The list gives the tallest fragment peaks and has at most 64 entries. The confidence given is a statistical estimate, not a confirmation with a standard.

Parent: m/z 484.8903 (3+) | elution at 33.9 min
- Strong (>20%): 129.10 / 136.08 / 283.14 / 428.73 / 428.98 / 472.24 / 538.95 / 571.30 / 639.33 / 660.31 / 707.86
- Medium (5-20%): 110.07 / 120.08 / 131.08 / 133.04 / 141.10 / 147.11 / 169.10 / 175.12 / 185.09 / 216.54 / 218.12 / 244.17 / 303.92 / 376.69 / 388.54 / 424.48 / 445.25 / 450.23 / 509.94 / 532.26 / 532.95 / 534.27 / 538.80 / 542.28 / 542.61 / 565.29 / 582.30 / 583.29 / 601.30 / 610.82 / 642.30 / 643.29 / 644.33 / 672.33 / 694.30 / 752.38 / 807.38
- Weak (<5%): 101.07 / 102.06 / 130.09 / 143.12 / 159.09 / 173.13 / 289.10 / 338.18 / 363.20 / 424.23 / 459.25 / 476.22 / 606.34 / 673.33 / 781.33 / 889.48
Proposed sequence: IRDESASC[Carbamidomethyl]SWNK
P(correct): 90%
Next best: none
PTMs: carbamidomethylation on C8 | Theoretical neutral mass: 1451.6463 Da | Matched intensity: 11% | Cleavages seen: 6 of 11 | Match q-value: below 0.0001 | Protein: Xylulose kinase (Xylb, Q3TNA1) | Location: 361-372 | Order not fixed by the main ion series: I1-S5, S9-W10
Peak labels:
102.06	imm E
129.10	y1-H2O
130.09	y1-NH3
131.08	y2++
133.04	imm C(cam)
147.11	y1
159.09	imm W
534.27	y4
583.29	b5-H2O
601.30	b5
644.33	a6
672.33	b6
694.30	y5
781.33	y6

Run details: Sample: Mus musculus. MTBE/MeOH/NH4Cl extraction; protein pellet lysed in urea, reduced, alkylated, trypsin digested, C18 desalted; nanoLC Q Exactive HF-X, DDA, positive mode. Sample conditions: genotype: wild type; health: healthy. The sample was digested using trypsin. Mass spectrometer Q Exactive HF-X, fragmentation HCD.